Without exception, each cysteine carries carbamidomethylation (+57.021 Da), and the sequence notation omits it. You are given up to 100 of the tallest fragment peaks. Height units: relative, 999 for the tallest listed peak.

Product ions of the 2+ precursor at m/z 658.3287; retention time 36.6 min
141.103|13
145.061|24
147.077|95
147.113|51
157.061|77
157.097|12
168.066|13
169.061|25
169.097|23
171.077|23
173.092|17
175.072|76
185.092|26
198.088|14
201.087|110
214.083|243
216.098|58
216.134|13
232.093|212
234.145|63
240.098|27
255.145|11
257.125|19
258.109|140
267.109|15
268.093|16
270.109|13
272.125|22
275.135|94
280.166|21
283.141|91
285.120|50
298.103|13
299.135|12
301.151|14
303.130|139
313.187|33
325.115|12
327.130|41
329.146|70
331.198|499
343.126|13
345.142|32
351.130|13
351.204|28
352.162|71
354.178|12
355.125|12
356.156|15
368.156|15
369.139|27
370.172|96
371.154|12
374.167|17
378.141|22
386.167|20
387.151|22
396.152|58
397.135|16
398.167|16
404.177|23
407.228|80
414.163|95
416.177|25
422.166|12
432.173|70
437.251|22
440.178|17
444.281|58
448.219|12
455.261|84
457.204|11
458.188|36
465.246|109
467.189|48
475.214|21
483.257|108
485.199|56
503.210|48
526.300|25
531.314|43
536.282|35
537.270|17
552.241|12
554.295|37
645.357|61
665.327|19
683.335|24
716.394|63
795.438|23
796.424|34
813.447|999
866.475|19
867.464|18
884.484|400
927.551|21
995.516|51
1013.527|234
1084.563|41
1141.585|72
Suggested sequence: SSGAEAPANSLPSK - 99%
Modified residues: none; Chemical formula: C54H90N16O22; Mass error: +1.0 ppm; Intensity explained: 81%; Bond coverage: 12 of 13; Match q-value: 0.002; From protein: Mitochondrial antiviral-signaling protein (MAVS, Q7Z434); Residues: 284-297; Precursor neutral mass: 1314.643 Da; Peptide ends: one end was not made by the enzyme
Fragment assignments: 141.103 -> int(AP-CO) | 145.061 -> int(SG) | 147.077 -> a2 | 147.113 -> y1 | 157.061 -> b2-H2O | 157.097 -> int(PS-CO) | 169.097 -> int(AP) | 173.092 -> int(AE-CO) | 175.072 -> b2 | 185.092 -> int(PS) | 198.088 -> int(SGA-H2O) | 201.087 -> int(AE) | 214.083 -> b3-H2O | 216.098 -> int(SGA) | 216.134 -> y2-H2O | 232.093 -> b3 | 234.145 -> y2 | 240.098 -> int(GAE-H2O) | 258.109 -> int(GAE) | 272.125 -> int(AEA) | 275.135 -> a4 | 283.141 -> int(PAN) | 285.120 -> b4-H2O | 303.130 -> b4 | 313.187 -> y3-H2O | 329.146 -> int(GAEA) | 331.198 -> y3 | 345.142 -> int(SGAE) | 354.178 -> int(APAN) | 370.172 -> int(PANS) | 404.177 -> a5 | 407.228 -> y8²⁺ | 414.163 -> b5-H2O | 432.173 -> b5 | 444.281 -> y4 | 475.214 -> a6 | 483.257 -> int(PANSL) | 485.199 -> b6-H2O | 503.210 -> b6 | 531.314 -> y5 | 645.357 -> y6 | 716.394 -> y7 | 795.438 -> y8-H2O | 796.424 -> y8-NH3 | 813.447 -> y8 | 866.475 -> y9-H2O | 867.464 -> y9-NH3 | 884.484 -> y9 | 995.516 -> y10-H2O | 1013.527 -> y10 | 1084.563 -> y11 | 1141.585 -> y12

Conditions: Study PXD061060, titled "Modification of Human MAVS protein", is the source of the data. Source species: Homo sapiens. The study maps succination sites on the human MAVS protein. MAVS was expressed in HEK293 cells, immunoprecipitated, gel-purified and digested with trypsin for LC-MS/MS identification of modified residues. Conditions of this sample: strain: HEK293; material: immunoprecipitated MAVS protein gel band; genotype: MAVS overexpression (plasmid transfection); time: 24 h after transfection; extract: MAVS immunoprecipitation, in-gel trypsin digest. Cleavage enzyme: trypsin. These are HCD spectra acquired on Orbitrap Exploris 480.